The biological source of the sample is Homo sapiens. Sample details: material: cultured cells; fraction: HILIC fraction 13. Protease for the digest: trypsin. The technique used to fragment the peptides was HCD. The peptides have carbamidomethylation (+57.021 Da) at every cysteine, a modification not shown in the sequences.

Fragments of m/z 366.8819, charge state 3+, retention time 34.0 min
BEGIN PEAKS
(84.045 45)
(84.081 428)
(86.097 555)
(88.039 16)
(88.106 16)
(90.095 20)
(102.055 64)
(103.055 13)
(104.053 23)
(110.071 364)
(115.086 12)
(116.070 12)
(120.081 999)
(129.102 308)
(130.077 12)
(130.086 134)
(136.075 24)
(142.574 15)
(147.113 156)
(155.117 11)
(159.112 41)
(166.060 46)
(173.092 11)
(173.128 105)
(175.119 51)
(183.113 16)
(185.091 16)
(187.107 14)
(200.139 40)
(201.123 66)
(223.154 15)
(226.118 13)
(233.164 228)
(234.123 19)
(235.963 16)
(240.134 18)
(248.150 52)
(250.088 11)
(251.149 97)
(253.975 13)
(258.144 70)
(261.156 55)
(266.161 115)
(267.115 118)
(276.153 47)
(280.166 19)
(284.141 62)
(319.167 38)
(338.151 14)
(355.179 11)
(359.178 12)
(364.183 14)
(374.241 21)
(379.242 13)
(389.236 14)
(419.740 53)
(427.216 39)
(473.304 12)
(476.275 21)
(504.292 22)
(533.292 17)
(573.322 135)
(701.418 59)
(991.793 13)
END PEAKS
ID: FLHKPSIEK
Probability correct: 0.99
Next best: none
Monoisotopic mass: 1097.6233 Da | Precursor error: +0.5 ppm | Backbone bonds with an ion: 7 of 8 | Protein match: Fucose-1-phosphate guanylyltransferase (FPGT, O14772) | Location: 240-248 | Taxon: Homo sapiens | Measured neutral mass: 1097.624 Da
Interpreted peaks:
mz,ion
120.08,imm. F
86.10,imm. L/I
84.08,imm. K-NH3
110.07,imm. H
129.10,y_1-H2O
233.16,a_2
147.11,y_1
573.32,y_5
130.09,y_1-NH3
266.16,int. HK
173.13,int. SI-CO
251.15,int. LH
258.14,y_2-H2O
201.12,int. SI
102.06,imm. E
701.42,y_6
261.16,b_2
419.74,y_7(2+)
276.15,y_2
84.05,imm. E-H2O
427.22,int. PSIE
476.28,y_4
183.11,int. SI-H2O
185.09,int. PS
223.15,int. LH-CO
389.24,y_3
379.24,int. LHK